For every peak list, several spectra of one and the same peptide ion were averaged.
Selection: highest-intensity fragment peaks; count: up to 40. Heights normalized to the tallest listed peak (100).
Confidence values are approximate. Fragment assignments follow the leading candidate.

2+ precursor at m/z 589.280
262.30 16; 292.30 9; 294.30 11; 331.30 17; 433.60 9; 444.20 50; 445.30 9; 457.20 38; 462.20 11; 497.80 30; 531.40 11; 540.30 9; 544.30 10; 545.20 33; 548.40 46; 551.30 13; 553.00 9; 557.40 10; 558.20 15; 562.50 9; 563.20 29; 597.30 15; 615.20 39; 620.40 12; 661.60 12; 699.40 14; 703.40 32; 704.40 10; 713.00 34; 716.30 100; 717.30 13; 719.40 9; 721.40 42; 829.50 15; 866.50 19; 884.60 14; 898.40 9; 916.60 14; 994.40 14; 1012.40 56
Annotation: y6 (716.30), b9 (1012.40), b4-H2O (444.20), b7 (721.40), y5 (615.20), y3 (457.20), b5-H2O (545.20), b7-H2O (703.40), b5 (563.20), b8-H2O (866.50), b3-H2O (331.30), b2 (262.30), y5-H2O (597.30), y4 (558.20), y7 (829.50), b8 (884.60), b9-H2O (994.40), y8 (916.60), y6 isotope (717.30), b6 (620.40), y2 (294.30), b4 (462.20), b7-H2O isotope (704.40), y8-H2O (898.40), y4-H2O (540.30)
Top candidate: NFSITGTYQF - 0.99
Modified residues: none
Chemical formula: C55H76N12O17
Calculated mass: 1176.5451 Da
Taxon: Escherichia coli

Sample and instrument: Source organism: Escherichia coli. The method of fragmentation was CID. Fragment m/z values are accurate only to about 0.5.